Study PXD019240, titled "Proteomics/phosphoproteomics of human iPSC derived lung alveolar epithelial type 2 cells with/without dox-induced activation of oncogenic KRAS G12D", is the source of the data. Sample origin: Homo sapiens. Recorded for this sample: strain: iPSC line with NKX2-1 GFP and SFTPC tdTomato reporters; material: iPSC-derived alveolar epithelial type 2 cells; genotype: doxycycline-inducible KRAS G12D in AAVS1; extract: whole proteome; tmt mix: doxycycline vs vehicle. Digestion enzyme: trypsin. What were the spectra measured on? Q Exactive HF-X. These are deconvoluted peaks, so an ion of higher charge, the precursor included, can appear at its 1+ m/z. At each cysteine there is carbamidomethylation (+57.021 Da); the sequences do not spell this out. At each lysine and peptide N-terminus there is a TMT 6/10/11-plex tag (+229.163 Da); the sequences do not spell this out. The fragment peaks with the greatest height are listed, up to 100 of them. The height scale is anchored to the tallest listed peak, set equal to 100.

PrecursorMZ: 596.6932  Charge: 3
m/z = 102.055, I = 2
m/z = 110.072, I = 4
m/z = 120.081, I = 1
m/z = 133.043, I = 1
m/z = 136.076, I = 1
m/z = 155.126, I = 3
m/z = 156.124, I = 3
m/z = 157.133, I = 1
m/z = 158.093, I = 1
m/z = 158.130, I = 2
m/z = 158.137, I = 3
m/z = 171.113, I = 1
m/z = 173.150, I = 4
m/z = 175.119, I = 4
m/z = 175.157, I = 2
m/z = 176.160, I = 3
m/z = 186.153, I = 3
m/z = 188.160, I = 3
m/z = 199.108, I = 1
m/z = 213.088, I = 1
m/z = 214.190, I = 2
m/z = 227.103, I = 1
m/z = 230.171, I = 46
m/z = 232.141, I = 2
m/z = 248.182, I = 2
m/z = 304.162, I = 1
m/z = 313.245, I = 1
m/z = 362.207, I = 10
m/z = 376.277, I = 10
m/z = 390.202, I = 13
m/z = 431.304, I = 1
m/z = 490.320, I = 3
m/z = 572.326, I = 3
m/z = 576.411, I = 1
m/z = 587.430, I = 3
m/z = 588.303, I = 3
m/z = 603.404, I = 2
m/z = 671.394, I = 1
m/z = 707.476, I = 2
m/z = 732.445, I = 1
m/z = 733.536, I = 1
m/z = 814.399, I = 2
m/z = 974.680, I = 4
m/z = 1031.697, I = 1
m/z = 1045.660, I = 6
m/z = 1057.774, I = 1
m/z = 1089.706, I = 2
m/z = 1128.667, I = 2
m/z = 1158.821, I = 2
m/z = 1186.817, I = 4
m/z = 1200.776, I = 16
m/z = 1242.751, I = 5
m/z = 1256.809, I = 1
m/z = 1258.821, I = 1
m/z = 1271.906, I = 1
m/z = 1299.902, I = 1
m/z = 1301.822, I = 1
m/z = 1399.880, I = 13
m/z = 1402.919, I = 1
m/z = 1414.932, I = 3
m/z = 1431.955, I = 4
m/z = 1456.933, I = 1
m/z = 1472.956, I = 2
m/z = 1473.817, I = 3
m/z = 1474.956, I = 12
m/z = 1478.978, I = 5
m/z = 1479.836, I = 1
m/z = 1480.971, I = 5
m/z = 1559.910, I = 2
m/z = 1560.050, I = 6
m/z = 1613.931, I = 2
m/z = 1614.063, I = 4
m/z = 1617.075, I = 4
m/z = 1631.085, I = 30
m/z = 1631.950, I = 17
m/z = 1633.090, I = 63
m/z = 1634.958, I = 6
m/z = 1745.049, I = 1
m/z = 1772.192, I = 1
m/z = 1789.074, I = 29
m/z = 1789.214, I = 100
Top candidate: CPTPEIQKK - strong, 90%
Modifications: only the fixed ones
Elemental formula: C71[13C]12H141N16[15N]3O21S
Error: -0.3 ppm
Bonds covered: 7 of 8
Source protein: Ubiquitin carboxyl-terminal hydrolase 8 (USP8, P40818)
Protein positions: 575-583
Neutral mass: 1787.058 Da
Order not shown by the fragments: P4-E5
Labelled peaks: 230.171 = intact tag, 1200.776 = y6, 390.202 = b1, 362.207 = a1, 376.277 = y1, 974.680 = y4, 588.303 = b3, 814.399 = b5, 102.055 = imm E, 1301.822 = y7, 733.536 = y2, 133.043 = imm C(cam), 431.304 = y3^2+